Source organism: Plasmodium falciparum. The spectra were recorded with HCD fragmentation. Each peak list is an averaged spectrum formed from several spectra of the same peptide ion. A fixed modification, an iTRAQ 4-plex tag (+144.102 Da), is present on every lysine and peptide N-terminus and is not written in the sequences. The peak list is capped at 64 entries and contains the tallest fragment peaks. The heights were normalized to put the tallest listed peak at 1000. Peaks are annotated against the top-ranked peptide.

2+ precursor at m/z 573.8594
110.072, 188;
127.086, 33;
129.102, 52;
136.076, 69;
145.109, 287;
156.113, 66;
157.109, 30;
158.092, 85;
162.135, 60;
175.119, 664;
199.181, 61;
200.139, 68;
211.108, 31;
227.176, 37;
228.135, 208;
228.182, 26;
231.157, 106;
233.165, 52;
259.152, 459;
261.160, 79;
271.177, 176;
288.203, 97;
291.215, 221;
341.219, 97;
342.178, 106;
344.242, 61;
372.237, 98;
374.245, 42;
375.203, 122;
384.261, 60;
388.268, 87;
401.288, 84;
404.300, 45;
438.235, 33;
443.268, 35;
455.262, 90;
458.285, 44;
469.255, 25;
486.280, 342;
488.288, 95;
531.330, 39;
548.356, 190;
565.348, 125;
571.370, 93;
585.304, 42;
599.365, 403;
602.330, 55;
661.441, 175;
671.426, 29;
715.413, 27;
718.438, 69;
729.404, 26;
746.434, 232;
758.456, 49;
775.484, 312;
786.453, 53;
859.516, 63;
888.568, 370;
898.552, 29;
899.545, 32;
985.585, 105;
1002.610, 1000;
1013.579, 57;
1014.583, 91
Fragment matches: 175.119: y1, 259.152: b1, 599.365: b4, 888.568: y7, 486.280: b3, 775.484: y6, 145.109: tag ion, 746.434: b5, 228.135: LN internal, 548.356: y4, 271.177: y2-17, 661.441: y5, 565.348: precursor-17^2+, 375.203: NLF internal, 231.157: a1, 372.237: b2, 341.219: LNL internal, 288.203: y2, 488.288: LNLF internal, 571.370: a4, 158.092: y1-17, 401.288: y3, 261.160: LF internal, 718.438: a5, 200.139: LN-28 internal, 859.516: b6, 199.181: II-28 internal, 344.242: a2, 384.261: y3-17, 233.165: LF-28 internal, 758.456: y6-17, 458.285: a3, 374.245: LFI internal, 531.330: y4-17, 227.176: II internal, 157.109: y1-18, 729.404: b5-17, 469.255: b3-17
ID: NLNLFIIR
P(correct): 99%
Modifications: only the fixed ones
Elemental formula: C51[13C]3H91N14[15N]O12
Calculated mass: 1145.7043 Da
Bonds covered: 7 of 7
Residues the ladder does not order: none